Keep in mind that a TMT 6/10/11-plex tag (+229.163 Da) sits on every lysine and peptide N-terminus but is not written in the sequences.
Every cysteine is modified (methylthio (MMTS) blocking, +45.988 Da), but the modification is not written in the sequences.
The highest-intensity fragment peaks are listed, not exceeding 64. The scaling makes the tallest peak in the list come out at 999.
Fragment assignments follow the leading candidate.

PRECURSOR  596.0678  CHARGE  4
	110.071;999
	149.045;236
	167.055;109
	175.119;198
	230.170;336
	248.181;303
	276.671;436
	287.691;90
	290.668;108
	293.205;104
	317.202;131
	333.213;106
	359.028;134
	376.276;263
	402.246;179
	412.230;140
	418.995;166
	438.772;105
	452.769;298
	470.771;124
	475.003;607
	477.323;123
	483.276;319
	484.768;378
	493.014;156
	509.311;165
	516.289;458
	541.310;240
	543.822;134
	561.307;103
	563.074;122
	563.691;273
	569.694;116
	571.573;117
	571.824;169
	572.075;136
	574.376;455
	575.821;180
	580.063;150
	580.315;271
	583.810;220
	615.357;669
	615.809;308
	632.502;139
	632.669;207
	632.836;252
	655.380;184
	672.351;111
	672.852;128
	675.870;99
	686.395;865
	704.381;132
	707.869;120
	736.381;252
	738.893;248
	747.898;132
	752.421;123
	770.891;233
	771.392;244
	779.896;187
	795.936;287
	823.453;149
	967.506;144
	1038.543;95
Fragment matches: 175.119 = y1 +R | 402.246 = y4 +GVA | 516.289 = y5 +N | 615.357 = y6 +V | 686.395 = y7 +A | 823.453 = y8 +H | 412.230 = y8 2+ | 967.506 = y10 +GS | 1038.543 = y11 +A | 484.768 = b6 2+ | 541.310 = b7 2+ +L | 615.809 = b8 2+ +C | 672.351 = b9 2+ +I | 707.869 = b10 2+ +A | 736.381 = b11 2+ +G | 779.896 = b12 2+ +S | 770.891 = b12-H2O 2+ | 580.063 = precursor-CH4SO 4+ | 110.071 = Imm-H | 230.170 = tag ion | 580.315 = precursor-CH4SO 4+ 13C | 672.852 = b9 2+ 13C | 771.392 = b12-H2O 2+ 13C
Candidate: RINM[Oxidation]AHLCIAGSHAVNGVAR
ID confidence: 0.90
Chemical formula: C96[13C]4H170N33[15N]O27S3 | Observed mass: 2380.242 Da

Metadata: Sample species: Mus musculus. Conditions of this sample: strain: C57BL/6J; material: quadriceps muscle; extract: TiO2 phosphopeptide enrichment (acetyl-lysine flow-through); sex: male; mixed groups: young, aged, aged + Corylin, pooled reference. The digesting enzyme was trypsin. Spectrometer: Orbitrap Fusion Lumos.